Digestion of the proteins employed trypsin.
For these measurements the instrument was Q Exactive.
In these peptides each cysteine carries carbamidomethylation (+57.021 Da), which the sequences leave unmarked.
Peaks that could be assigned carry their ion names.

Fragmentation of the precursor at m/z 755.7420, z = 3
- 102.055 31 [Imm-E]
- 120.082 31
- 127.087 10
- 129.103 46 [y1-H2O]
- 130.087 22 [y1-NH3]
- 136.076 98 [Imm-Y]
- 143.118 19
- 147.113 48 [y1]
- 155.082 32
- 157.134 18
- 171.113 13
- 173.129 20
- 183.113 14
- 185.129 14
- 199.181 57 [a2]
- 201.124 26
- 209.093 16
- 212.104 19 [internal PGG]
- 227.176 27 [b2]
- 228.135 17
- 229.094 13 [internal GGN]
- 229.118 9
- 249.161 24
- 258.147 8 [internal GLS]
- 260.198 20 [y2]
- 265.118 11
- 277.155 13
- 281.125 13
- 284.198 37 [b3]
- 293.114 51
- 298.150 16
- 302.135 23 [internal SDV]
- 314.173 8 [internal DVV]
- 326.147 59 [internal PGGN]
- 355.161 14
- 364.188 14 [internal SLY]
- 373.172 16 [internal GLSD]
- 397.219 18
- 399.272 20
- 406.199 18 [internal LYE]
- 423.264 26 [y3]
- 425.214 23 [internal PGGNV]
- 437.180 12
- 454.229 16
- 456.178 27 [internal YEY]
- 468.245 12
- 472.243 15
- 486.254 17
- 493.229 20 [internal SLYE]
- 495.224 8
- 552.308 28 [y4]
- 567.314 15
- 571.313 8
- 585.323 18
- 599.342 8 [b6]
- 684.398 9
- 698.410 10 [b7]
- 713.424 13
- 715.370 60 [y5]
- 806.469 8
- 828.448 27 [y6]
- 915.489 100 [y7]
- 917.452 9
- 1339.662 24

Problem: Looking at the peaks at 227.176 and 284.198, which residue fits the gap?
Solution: The gap amounts to 57.022; the matching residue is glycine (G) at residue mass 57.021.

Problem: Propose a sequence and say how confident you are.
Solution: ILGLSDVVEPGGNVSLYEYIK, probability 0.99

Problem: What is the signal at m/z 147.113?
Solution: It is y1 at m/z 147.113: the last residue (K), charge 1+.

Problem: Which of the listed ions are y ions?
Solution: y1, y2, y3, y4, y5, y6 and y7.